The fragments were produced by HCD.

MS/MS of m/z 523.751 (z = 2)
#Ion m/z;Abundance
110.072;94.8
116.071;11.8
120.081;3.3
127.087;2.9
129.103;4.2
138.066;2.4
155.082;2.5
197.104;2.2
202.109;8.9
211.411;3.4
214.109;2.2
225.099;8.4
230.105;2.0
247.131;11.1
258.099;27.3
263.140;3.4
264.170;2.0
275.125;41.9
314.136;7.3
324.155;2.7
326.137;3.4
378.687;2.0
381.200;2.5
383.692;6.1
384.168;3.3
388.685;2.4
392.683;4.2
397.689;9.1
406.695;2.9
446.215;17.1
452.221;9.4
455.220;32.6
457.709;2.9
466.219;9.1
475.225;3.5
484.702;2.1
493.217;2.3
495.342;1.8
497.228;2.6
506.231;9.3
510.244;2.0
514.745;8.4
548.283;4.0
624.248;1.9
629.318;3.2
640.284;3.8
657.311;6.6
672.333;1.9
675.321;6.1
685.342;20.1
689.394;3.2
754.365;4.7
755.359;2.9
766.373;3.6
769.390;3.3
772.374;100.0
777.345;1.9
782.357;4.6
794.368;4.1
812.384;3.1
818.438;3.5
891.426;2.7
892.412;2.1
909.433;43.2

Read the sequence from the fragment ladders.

The precursor, m/z 523.751 with charge state 2+, has neutral mass 1045.487 Da.

We read the y series from the C-terminus, starting from water plus a proton (19.018):
y1 116.071: +97.053 = P
y2 263.140: +147.069 = F
y4 548.283: +285.143 = a gap (could be E + R, or V + W, in either order)
y5 685.342: +137.059 = H
y6 772.374: +87.032 = S
y7 909.433: +137.059 = H
Delta mass, final y ion to intact peptide (MH+): 137.06 = H

Result: HHSH<gap 285.143>FP, incomplete where a mass is shown.

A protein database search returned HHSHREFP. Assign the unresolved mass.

RE accounts for the 285.143 gap (calc. 285.144).
Peptide mass: 1045.484 Da (calculated).

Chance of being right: 0.99
Assigned peaks:
- 110.072: imm H
- 116.071: y1
- 120.081: imm F
- 197.104: HS-CO internal
- 225.099: HS internal
- 247.131: a2
- 263.140: y2
- 275.125: b2
- 381.200: SHR internal
- 384.168: b6-NH3(2+)
- 392.683: b6(2+)
- 446.215: y7-H2O(2+)
- 455.220: y7(2+)
- 457.709: b7-NH3(2+)
- 466.219: b7(2+)
- 510.244: SHRE internal
- 514.745: precursor-H2O(2+)
- 548.283: y4
- 685.342: y5
- 754.365: y6-H2O
- 772.374: y6
- 891.426: y7-H2O
- 892.412: y7-NH3
- 909.433: y7